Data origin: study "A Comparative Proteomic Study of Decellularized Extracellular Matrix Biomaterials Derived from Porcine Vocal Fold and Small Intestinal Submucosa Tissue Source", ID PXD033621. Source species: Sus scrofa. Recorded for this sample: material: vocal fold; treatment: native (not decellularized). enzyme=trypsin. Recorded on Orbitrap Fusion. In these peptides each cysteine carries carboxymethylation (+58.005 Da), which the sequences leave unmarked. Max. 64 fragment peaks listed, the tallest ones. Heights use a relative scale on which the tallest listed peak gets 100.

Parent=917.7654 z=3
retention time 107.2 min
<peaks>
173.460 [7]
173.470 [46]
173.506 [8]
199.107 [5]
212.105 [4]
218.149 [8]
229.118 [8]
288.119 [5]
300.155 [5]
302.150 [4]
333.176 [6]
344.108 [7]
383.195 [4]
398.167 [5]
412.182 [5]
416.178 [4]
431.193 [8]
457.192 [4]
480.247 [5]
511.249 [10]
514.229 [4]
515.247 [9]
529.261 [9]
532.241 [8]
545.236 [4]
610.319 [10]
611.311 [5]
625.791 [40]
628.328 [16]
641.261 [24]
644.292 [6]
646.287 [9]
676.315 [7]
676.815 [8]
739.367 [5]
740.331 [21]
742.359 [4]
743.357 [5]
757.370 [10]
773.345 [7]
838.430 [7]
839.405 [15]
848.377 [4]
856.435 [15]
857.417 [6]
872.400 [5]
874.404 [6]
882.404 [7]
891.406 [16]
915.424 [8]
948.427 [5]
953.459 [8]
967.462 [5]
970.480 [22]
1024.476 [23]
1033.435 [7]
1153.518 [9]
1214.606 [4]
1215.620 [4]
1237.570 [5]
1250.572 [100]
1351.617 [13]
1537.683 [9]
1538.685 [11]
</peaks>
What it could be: {"IDATQVEVNPFGETPEGQVVCFDAK": "99%"}
Mods: only the fixed ones | Molecular formula: C120H183N29O43S | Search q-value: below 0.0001 | Measured neutral mass: 2750.274 Da
Assignments: 199.107 is int TP, 212.105 is int NP, 218.149 is y2, 229.118 is b2, 288.119 is int DAT, 300.155 is b3, 302.150 is int PFG, 333.176 is y3, 383.195 is b4-18, 412.182 is int PEGQ, 416.178 is int DATQ, 431.193 is int PFGE, 457.192 is int ETPE, 480.247 is y4, 511.249 is b5-18, 529.261 is b5, 532.241 is int PFGET, 610.319 is b6-18, 611.311 is b6-17, 625.791 is y11^2, 628.328 is b6, 641.261 is y5, 676.315 is y12^2, 676.815 is y12^2 13C, 739.367 is b7-18, 740.331 is y6, 757.370 is b7, 838.430 is b8-18, 839.405 is y7, 856.435 is b8, 882.404 is y16-18^2, 891.406 is y16^2, 948.427 is y17^2, 953.459 is b9-17, 967.462 is y8, 970.480 is b9, 1024.476 is y9, 1153.518 is y10, 1214.606 is b11, 1250.572 is y11, 1351.617 is y12, 1537.683 is y14, 1538.685 is y14 13C